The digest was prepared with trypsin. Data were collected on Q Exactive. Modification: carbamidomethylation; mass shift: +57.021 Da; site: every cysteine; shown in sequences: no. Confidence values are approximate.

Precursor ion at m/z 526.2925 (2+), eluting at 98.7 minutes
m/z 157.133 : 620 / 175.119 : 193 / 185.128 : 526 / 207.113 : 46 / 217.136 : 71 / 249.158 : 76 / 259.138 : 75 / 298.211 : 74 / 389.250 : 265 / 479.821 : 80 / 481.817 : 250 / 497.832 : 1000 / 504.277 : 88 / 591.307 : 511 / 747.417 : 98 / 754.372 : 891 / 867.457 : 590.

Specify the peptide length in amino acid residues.
Peptide length = 9 residues.

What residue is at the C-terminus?
Arginine, R.

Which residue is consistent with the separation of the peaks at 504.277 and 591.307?
Delta = 87.030; match: serine (S) (residue mass 87.032).

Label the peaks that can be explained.
157.133 a2
175.119 y1
185.128 b2
259.138 y2-NH3
298.211 b3
389.250 y3
504.277 y4
591.307 y5
754.372 y6
867.457 y7

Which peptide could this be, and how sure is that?
- ALLYSDITR (99%)

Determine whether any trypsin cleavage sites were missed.
No missed cleavages.

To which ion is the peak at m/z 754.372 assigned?
m/z 754.372 is assigned as y6, that is, the last 6 residues (YSDITR), charge 1+.

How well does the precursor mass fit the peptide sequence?
The m/z calculates to 526.2928, so the error is -0.5 ppm.